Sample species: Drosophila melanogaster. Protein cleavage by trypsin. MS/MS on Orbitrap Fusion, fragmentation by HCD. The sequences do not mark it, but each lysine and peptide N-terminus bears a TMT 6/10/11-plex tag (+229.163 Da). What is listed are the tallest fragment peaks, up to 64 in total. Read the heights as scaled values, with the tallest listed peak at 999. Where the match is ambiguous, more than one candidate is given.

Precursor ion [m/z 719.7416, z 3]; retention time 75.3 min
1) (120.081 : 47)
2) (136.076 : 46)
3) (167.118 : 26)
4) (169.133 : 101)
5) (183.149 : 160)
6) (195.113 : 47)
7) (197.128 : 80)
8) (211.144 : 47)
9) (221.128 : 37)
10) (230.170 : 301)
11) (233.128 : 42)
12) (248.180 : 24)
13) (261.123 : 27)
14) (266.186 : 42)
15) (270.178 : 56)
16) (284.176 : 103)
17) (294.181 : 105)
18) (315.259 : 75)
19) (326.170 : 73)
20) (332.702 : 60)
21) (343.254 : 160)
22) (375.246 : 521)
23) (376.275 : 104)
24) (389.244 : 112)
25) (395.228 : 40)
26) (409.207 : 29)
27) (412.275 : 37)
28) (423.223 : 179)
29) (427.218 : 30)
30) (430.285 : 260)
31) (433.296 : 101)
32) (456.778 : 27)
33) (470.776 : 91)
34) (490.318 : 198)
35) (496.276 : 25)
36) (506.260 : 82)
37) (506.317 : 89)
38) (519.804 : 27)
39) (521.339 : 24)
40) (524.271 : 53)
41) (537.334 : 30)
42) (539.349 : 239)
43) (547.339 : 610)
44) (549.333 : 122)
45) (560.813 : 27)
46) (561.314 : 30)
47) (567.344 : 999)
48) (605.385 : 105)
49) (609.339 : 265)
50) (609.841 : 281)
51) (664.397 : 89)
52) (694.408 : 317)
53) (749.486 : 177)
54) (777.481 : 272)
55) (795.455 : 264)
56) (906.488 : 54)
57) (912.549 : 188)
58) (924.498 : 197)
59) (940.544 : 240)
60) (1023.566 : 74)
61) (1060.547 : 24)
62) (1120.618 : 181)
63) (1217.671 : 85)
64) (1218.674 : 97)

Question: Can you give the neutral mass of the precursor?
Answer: 2156.203 Da, from (m/z − 1.00728) × 3.

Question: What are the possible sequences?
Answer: ISHPIYPPVETFGGGK [99%]

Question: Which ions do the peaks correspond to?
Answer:
immonium F 120.081
immonium Y 136.076
PP-CO internal 167.118
PV-CO internal 169.133
PI-CO internal 183.149
PP internal 195.113
PV internal 197.128
PI internal 211.144
intact tag 230.170
YP-CO internal 233.128
YP internal 261.123
b3^2 284.176
PPV internal 294.181
a1 315.259
PVE internal 326.170
b4^2 332.702
b1 343.254
y1 376.275
b5^2 389.244
b2-H2O 412.275
PPVE internal 423.223
PVET internal 427.218
b2 430.285
y2 433.296
b6^2 470.776
y3 490.318
PPVET internal 524.271
a3 539.349
y4 547.339
b3-H2O 549.333
y9^2 560.813
y9^2+i 561.314
b3 567.344
y10^2 609.339
y10^2+i 609.841
b4 664.397
y5 694.408
a5 749.486
b5 777.481
y6 795.455
y7-H2O 906.488
a6 912.549
y7 924.498
b6 940.544
y8 1023.566
y9 1120.618
y10 1217.671
y10+i 1218.674

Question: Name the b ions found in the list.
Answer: b1, b2, b3, b4, b5 and b6.

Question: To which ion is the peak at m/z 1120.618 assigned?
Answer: m/z 1120.618 is due to y9, that is, the last 9 residues (PVETFGGGK), charge 1+.